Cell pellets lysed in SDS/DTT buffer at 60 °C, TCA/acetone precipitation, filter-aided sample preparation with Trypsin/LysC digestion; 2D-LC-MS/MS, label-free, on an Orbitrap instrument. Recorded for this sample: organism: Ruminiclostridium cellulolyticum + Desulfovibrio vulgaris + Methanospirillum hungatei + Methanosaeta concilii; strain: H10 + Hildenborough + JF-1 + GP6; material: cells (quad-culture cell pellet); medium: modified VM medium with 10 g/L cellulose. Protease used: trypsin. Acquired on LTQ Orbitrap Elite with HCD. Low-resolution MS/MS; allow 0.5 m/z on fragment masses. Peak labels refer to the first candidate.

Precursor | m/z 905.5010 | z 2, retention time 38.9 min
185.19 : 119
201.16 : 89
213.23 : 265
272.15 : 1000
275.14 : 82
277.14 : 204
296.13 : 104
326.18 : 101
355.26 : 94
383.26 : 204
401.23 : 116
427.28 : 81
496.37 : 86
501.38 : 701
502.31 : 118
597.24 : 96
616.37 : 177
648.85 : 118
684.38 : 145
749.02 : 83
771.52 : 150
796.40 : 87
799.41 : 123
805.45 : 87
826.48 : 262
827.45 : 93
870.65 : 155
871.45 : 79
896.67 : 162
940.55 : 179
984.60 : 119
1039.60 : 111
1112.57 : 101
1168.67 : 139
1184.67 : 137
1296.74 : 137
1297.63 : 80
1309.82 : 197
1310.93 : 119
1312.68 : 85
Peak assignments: 201.16 b2; 275.14 y3; 383.26 b4-H2O; 401.23 b4; 496.37 b5-H2O; 501.38 y5; 502.31 y5 isotope; 616.37 y6; 648.85 y12²⁺; 749.02 y14²⁺; 771.52 b7; 805.45 y15²⁺; 826.48 y8; 827.45 y8 isotope; 870.65 b8; 871.45 b8 isotope; 896.67 precursor-H2O²⁺; 940.55 y9; 984.60 b9; 1039.60 y10; 1168.67 y11; 1296.74 y12; 1297.63 y12 isotope; 1309.82 b12; 1310.93 b12 isotope
Top candidate: ISLSIKEVNPIDPEGAK
Assignment confidence: very strong
Modified residues: none
Theoretical neutral mass: 1808.9884 Da
Precursor error: -0.5 ppm
From protein: 4-hydroxy-3-methylbut-2-enyl diphosphate reductase (ispH, B8I2T6)
Position in protein: 625-641